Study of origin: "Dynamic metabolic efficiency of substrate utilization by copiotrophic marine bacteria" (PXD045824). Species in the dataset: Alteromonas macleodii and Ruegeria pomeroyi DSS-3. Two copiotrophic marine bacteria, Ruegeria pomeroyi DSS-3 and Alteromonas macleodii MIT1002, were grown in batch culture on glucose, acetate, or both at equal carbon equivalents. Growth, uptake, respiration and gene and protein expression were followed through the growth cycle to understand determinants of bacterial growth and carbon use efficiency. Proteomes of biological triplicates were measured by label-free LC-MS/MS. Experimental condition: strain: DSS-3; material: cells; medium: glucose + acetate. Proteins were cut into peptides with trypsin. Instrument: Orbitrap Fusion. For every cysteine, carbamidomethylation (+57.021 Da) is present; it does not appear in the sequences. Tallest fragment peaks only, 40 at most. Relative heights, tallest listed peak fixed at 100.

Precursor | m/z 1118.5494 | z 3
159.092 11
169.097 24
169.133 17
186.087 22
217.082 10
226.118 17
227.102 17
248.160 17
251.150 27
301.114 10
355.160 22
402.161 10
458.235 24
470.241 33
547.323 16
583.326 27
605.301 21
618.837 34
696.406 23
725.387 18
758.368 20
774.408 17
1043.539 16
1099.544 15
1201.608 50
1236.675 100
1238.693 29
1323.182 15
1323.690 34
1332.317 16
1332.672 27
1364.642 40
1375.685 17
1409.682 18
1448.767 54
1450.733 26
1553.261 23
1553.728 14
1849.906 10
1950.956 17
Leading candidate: GQDTFCPFGPAIITADDVPDPHNLDLWLTK
Confidence: 0.90
Modified residues: only the fixed ones
Calculated mass: 3352.6074 Da
Intensity explained: 45%
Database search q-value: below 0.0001
Protein match: Fumarylacetoacetate hydrolase family protein (SPOA0116, Q5LLB0)
Position in protein: 197-226
Neutral mass: 3352.626 Da
Labelled peaks: y10 1236.675, y12 1448.767, y24(2+) M+1 1323.690, y10(2+) 618.837, internal PFGPA 470.241, internal PFGPAI 583.326, b2 186.087, internal GPA 226.118, y13(2+) 774.408, y2 248.160, y4 547.323, y24(2+) 1323.182, b28(2+) 1553.728, imm W 159.092, b3 301.114, b4 402.161